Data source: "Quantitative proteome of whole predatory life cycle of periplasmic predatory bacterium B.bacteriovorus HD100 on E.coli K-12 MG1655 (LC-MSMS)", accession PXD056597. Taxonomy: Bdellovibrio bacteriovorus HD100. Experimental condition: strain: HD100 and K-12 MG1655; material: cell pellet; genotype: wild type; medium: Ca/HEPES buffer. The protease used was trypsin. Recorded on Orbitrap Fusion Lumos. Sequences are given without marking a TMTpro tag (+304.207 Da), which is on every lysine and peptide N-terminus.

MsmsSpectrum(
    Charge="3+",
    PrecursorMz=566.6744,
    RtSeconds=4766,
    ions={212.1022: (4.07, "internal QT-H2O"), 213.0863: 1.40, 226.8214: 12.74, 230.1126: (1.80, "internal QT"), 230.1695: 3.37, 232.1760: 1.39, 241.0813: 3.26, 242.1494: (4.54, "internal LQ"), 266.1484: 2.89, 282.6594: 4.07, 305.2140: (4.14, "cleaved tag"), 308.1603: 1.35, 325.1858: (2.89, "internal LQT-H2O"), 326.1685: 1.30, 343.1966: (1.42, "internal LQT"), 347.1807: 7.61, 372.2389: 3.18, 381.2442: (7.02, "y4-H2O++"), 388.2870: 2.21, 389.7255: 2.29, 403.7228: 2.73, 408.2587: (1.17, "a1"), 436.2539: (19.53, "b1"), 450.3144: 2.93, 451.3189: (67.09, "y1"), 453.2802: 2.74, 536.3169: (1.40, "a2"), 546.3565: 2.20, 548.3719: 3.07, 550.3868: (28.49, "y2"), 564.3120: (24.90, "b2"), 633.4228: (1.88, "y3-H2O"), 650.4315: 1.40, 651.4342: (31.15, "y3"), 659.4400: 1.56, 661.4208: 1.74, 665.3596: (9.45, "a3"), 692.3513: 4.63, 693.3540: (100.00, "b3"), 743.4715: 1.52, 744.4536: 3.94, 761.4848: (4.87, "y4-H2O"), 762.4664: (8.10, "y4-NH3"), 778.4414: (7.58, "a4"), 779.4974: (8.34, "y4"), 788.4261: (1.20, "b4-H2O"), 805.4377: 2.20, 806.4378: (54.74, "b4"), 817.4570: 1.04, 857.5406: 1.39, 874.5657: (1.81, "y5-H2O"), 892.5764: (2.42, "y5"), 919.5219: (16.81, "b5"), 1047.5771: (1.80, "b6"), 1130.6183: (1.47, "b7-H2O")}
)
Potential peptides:
  MQEILQTVK (almost certain)
Mods: only the fixed ones | Chemical formula: C63[13C]14H134N14[15N]4O21S | Error: -1.7 ppm | Backbone bonds with an ion: 8 of 8 | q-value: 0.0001 | Protein match: Xaa-Pro aminopeptidase (pepP, Q6MR92) | Organism: Bdellovibrio bacteriovorus | Precursor neutral mass: 1697.001 Da | Residues the ladder does not order: none